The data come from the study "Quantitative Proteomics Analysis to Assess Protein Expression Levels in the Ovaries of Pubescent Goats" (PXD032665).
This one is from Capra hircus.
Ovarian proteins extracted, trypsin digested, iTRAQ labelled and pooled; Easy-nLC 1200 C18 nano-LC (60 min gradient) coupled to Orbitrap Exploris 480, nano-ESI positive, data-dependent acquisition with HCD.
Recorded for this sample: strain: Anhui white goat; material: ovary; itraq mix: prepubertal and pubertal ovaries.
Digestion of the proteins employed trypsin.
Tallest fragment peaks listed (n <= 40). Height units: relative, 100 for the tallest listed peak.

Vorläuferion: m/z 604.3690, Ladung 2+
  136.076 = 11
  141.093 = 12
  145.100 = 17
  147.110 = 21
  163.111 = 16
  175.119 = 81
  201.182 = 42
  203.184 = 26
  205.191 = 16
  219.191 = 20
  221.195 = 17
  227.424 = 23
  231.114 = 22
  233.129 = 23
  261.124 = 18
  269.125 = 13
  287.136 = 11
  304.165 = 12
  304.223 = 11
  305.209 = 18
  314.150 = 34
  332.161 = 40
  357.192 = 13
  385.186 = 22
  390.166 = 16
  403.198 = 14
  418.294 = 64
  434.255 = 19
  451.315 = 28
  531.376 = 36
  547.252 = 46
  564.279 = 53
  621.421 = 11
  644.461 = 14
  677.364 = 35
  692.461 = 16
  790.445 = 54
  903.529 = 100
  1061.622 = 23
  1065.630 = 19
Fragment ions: 175.119 (y1 +R); 304.165 (y2 +E); 564.279 (y4 +PY); 677.364 (y5 +L); 790.445 (y6 +I); 418.294 (b1 +(itraq8)-L); 531.376 (b2 +I); 644.461 (b3 +L); 287.136 (y2-NH3); 547.252 (y4-NH3); 390.166 (int. PYE); 136.076 (immonium Y)
Likeliest peptide: (itraq8)-LILPYER
Confidence in the match: 95%
Calculated monoisotopic mass: 1206.7279 Da
Error: -3.7 ppm
Measured neutral mass: 1206.723 Da
Order not fixed by the main ion series: P4-Y5